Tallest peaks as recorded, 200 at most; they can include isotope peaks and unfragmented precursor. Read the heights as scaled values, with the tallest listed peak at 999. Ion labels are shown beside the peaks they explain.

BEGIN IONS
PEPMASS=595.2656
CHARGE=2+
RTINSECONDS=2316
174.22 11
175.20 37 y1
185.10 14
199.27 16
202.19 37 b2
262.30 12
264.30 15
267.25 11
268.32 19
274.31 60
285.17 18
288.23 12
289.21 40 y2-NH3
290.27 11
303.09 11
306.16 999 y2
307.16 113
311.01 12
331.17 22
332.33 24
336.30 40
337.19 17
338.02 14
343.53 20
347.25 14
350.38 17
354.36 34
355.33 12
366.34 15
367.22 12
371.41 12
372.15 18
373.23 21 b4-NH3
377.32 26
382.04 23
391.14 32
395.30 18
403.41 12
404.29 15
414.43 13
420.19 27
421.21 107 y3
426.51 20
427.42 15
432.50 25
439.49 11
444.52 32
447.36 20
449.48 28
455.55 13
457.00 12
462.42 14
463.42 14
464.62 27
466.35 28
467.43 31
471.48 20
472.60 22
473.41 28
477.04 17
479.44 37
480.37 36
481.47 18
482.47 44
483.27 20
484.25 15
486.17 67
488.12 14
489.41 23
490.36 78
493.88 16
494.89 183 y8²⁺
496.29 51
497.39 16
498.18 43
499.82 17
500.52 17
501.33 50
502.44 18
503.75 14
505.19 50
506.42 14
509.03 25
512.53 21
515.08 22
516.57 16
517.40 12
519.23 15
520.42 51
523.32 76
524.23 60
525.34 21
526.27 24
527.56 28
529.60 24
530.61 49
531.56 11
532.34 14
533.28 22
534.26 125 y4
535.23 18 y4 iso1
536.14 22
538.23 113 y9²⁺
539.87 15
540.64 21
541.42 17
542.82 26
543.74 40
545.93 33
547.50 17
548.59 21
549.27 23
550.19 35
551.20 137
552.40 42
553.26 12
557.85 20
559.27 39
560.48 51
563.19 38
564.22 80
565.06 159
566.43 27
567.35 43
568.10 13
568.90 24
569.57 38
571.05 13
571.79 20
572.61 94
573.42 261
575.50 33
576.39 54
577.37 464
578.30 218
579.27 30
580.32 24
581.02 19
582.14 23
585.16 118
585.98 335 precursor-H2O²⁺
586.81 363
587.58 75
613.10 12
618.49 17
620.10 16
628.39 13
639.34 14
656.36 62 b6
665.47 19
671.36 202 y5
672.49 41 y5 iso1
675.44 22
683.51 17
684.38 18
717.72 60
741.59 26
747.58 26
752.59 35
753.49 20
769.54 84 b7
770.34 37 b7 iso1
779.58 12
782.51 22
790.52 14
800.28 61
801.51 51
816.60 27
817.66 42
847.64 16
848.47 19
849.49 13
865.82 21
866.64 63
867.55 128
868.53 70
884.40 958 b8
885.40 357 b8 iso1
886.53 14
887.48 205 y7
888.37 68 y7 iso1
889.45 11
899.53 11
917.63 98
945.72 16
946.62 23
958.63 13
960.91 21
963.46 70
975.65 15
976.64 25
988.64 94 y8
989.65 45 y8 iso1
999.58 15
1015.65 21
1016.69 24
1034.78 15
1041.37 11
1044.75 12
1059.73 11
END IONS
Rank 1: NSTSEHIDMR
Reliability: confident, 99%
Formula: C46H76N16O19S
Monoisotopic mass: 1188.5193 Da
Precursor mass error: -2.3 ppm
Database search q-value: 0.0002
Protein match: Penicillin-binding protein activator LpoB (MXAN_5684, Q1D0K1)
Residues: 84-93
Neutral mass: 1188.517 Da

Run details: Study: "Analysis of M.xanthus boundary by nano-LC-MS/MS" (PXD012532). This sample is of Myxococcus xanthus DK 1622 origin. Sample conditions: strain: DK1622; material: colony cells from interaction zone; medium: CTT agar (1.5%); pairing: wild type with wild type (non-boundary); genotype: wild type. Digestion protease: trypsin. Instrument: LTQ Orbitrap Velos; fragmentation: CID. Fragment masses are of low resolution, good to about 0.5 m/z.